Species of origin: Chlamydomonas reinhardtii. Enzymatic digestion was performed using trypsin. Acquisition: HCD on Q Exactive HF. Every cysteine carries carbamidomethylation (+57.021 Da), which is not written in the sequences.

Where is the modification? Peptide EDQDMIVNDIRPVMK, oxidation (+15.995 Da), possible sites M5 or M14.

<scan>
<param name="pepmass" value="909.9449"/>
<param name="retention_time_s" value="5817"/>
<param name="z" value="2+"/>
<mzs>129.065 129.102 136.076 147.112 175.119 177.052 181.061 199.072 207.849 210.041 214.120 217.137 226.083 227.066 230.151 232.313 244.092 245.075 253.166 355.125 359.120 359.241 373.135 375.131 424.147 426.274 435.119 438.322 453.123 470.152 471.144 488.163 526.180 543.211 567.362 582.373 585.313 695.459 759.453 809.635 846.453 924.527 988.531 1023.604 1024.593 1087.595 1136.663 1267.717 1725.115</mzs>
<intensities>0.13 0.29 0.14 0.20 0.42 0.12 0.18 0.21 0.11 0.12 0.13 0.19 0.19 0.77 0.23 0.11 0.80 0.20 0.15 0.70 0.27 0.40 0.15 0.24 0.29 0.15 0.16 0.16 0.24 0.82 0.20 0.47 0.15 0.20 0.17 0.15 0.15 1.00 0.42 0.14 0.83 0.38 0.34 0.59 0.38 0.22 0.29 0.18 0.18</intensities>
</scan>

Localized to M14: EDQDMIVNDIRPVM[+15.9949]K. Looking at y6 at 759.453, y8 at 988.531 and y9 at 1087.595, the match is with M14, not with M5.

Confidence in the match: 99%
Fragment annotation:
147.112	y1
759.453	y6
988.531	y8
1087.595	y9
245.075	b2
373.135	b3
488.163	b4
129.102	y1-H2O
230.151	y2-CH4SO
582.373	y5-CH4SO
695.459	y6-CH4SO
924.527	y8-CH4SO
1267.717	y11-CH4SO
227.066	b2-H2O
355.125	b3-H2O
470.152	b4-H2O
471.144	b4-NH3
359.120	internal-DQD
375.131	internal-QDM